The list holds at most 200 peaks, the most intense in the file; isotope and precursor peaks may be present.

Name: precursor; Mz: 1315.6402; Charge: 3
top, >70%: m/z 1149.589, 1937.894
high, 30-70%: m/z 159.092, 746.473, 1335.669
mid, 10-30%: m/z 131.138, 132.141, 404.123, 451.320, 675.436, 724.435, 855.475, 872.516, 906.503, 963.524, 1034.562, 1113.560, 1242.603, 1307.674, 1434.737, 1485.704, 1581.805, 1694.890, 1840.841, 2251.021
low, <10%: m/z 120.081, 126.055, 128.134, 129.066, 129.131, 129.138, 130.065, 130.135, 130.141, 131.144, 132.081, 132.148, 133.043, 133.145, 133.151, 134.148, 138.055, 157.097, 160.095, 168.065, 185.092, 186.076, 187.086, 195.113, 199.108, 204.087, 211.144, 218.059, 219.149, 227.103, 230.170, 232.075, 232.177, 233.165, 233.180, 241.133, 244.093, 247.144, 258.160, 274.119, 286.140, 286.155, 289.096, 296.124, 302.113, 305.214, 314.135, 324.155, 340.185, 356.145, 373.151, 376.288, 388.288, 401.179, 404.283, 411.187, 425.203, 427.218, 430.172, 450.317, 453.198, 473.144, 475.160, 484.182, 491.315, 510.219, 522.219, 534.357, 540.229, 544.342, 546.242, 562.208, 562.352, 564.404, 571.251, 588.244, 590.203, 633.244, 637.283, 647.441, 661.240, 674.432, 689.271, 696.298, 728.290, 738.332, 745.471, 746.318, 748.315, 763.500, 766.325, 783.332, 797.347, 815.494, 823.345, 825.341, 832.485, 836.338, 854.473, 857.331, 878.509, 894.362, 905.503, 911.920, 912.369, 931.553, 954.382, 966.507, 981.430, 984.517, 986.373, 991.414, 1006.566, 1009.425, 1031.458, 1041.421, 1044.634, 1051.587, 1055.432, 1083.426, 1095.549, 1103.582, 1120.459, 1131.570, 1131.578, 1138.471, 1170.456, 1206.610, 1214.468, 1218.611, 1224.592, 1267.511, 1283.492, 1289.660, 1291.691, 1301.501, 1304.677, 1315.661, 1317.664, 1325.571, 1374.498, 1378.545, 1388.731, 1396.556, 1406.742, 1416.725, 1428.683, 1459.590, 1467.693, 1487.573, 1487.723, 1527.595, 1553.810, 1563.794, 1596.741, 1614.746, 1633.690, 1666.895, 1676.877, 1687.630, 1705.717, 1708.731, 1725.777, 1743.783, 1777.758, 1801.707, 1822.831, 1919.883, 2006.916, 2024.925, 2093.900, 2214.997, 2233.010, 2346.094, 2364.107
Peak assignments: 1149.589: b9; 1937.894: y13; 746.473: b5; 159.092: imm. W; 1335.669: b10; 1434.737: b11; 1034.562: b8; 675.436: b4; 906.503: b6; 1581.805: b12; 2251.021: y16; 963.524: b7; 131.138: reporter; 1485.704: y9; 404.123: internal-C[+57.0215]GAD; 451.320: y1; 1840.841: y12; 1307.674: a10; 724.435: y3; 132.141: reporter; 855.475: y4; 1242.603: y7; 1694.890: b13; 1113.560: y6; 562.352: b3; 404.283: b1; 2024.925: y14; 984.517: y5; 134.148: reporter; 128.134: reporter; 314.135: internal-PES; 130.135: reporter; 129.131: reporter; 130.141: reporter; 132.148: reporter; 133.145: reporter; 131.144: reporter; 227.103: internal-PE; 133.151: reporter; 564.404: y2; 129.138: reporter; 1428.683: y8; 453.198: internal-PPEE; 1919.883: y13-H2O; 1614.746: y10; 302.113: internal-DW; 160.095: imm. W isotope; 324.155: internal-PPE; 133.043: imm. C(cam); 1317.664: b10-H2O; 491.315: b2; 1406.742: a11; 120.081: imm. F; 2233.010: y16-H2O; 296.124: internal-PES-H2O; 274.119: internal-DW-CO; 157.097: internal-SP-CO; 401.179: internal-DWV; 1553.810: a12; 258.160: internal-WV-CO; 1006.566: a8; 696.298: internal-PPEEGW; 289.096: internal-AC[+57.0215]G; 2364.107: y17; 199.108: internal-PE-CO; 286.155: internal-WV; 1416.725: b11-H2O; 878.509: a6; 305.214: whole tag; 1224.592: y7-H2O; 1563.794: b12-H2O; 1131.578: b9-H2O; 2006.916: y14-H2O; 411.187: internal-PESP; 1743.783: y11; 1666.895: a13; 185.092: internal-SP; 356.145: internal-PEE; 647.441: a4; 637.283: internal-PESPPE; 244.093: internal-GAD; 510.219: internal-PPEEG; 1095.549: y6-H2O; 247.144: internal-VF; 430.172: internal-GADW; 376.288: a1; 966.507: y5-H2O; 1596.741: y10-H2O; 219.149: internal-VF-CO; 1467.693: y9-H2O; 195.113: internal-PP; 427.218: internal-LPES; 340.185: internal-LPE; 232.075: internal-AC[+57.0215]; 728.290: internal-PEEGWE; 544.342: b3-H2O; 534.357: a3; 373.151: internal-ADW; 911.920: y12-H2O 2+; 218.059: internal-C[+57.0215]G; 1822.831: y12-H2O; 1725.777: y11-H2O; 129.066: internal-GA; 211.144: internal-LP; 2346.094: y17-H2O; 1676.877: b13-H2O
Proposed sequence: [+304.2071]-VSALAC[+57.0215]GADWVFLPESPPEEGWEEEMC[+57.0215]LK[+304.2071] (prob. 99%)
Molecular formula: C164[13C]14H268N36[15N]4O54S3
Mass error: +0.5 ppm
Explained intensity: 87%
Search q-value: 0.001
Taxon: Rattus norvegicus
Specificity: one end was not made by the enzyme
Residues whose order the peaks leave open: P14-E15

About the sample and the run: This sample is of Rattus norvegicus origin. Sample details: material: hippocampus; time: aged (70 weeks old at start); tmt mix: ethanol gavage and water gavage rats; fraction: 23. The digest was prepared with trypsin. For these measurements the instrument was Q Exactive HF.